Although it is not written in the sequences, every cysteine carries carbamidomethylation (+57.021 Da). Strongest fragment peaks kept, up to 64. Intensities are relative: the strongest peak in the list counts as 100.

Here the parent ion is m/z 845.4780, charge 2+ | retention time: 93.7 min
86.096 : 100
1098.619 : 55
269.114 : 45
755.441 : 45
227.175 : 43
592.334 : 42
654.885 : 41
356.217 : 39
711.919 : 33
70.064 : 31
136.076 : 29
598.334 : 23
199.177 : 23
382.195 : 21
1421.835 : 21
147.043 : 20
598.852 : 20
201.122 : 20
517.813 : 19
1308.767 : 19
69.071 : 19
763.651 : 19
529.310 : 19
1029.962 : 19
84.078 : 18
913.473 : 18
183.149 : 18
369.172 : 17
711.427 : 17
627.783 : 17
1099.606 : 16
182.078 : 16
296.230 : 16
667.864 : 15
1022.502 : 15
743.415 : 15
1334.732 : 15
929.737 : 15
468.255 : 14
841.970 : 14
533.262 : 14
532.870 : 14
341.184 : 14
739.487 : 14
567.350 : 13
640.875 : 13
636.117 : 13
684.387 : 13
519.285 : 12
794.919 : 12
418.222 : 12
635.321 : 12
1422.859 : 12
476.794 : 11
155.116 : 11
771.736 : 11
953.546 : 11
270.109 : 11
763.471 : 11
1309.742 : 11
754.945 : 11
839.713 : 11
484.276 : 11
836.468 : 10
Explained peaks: [(70.064, "imm(P)"), (86.096, "imm(L/I)"), (136.076, "imm(Y)"), (182.078, "y1"), (199.177, "a2"), (201.122, "IS internal"), (227.175, "b2"), (269.114, "y2"), (356.217, "b3"), (382.195, "y3"), (592.334, "y5"), (598.334, "b10^2"), (654.885, "b11^2"), (667.864, "y11^2"), (711.427, "b12^2"), (754.945, "b13^2"), (836.468, "precursor-H2O^2"), (1098.619, "b9"), (1308.767, "b11"), (1334.732, "y11"), (1421.835, "b12")]
Best match: LLEPIKEQFPIISY [0.75]; alternatively LLEPIKEQFPILSY [0.25]
These differ only by I and L, which have the same mass.
Measured neutral mass: 1688.941 Da

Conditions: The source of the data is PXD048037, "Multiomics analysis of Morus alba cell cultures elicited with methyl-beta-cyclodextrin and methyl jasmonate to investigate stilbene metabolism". The origin of the sample is Morus alba. Experimental condition: material: suspension culture cells; extract: total protein, phenol extraction, tryptic digest. Enzyme used for proteolysis: trypsin. MS instrument: 6550 iFunnel Q-TOF LC/MS | fragmentation: CID.